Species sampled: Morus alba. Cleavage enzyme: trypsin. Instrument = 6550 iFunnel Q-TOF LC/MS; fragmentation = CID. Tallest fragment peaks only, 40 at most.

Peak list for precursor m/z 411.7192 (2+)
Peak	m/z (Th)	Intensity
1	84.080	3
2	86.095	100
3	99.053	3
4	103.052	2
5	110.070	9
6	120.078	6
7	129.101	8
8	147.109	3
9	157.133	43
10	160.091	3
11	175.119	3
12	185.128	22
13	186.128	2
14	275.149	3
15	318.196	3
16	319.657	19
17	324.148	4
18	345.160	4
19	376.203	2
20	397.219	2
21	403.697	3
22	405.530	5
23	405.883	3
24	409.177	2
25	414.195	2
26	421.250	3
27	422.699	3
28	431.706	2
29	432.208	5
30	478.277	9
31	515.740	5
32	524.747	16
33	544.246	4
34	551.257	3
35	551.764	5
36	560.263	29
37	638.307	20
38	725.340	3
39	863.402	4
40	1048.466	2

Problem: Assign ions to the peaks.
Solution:
* 86.10 = imm L/I
* 157.13 = a2
* 185.13 = b2
* 638.31 = y5
* 319.66 = y5^2+
* 478.28 = y4
* 120.08 = imm F
* 345.16 = b3
* 421.25 = y3
* 175.12 = y1
* 376.20 = y6^2+

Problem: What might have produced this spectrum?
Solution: {"ALC[Carbamidomethyl]GFVR": 0.95}

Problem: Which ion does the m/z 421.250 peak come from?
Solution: That peak, m/z 421.250, is y3: the last 3 residues (FVR), charge 1+.

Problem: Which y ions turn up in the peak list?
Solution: y1, y3, y4, y5 and y6.

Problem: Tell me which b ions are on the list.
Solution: b2 and b3.

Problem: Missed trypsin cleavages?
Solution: None were missed.